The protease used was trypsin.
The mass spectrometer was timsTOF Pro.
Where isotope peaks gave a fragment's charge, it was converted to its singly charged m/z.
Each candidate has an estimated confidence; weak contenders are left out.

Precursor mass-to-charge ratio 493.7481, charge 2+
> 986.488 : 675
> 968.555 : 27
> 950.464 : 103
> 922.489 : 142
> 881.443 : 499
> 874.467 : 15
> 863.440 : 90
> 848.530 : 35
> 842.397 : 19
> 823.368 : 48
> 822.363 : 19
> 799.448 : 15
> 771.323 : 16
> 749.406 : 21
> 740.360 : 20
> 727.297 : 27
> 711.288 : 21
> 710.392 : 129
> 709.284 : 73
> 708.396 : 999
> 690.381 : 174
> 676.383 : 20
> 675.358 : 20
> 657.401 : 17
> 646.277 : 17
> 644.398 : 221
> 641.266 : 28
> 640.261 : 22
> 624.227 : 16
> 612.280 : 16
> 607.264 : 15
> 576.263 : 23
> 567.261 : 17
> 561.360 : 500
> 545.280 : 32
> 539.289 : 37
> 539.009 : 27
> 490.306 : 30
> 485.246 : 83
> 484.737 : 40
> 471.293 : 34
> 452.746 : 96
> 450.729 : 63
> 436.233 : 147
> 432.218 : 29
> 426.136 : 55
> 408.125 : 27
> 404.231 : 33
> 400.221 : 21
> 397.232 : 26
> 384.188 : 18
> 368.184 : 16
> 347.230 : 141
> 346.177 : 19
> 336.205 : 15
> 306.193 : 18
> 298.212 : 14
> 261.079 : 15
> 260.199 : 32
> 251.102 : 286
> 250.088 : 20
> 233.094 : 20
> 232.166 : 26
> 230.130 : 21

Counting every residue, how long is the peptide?
7 residues.

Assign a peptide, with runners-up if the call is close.
DYM[Oxidation]K[hydroxyisobutyryl]SLK - high, 90%

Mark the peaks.
m/z 708.396: y5
m/z 986.488: precursor
m/z 561.360: y4
m/z 251.102: a2
m/z 644.398: y5-CH4SO
m/z 690.381: y5-H2O
m/z 436.233: y6++
m/z 347.230: y3
m/z 709.284: b5-H2O
m/z 426.136: b3
m/z 484.737: precursor-H2O++
m/z 404.231: y6-CH4SO++
m/z 260.199: y2
m/z 727.297: b5
m/z 408.125: b3-H2O
m/z 576.263: b4-CH4SO
m/z 640.261: b4
m/z 822.363: b6-H2O

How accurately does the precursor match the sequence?
That is an error of +2.6 ppm, since the calculated m/z is 493.7468.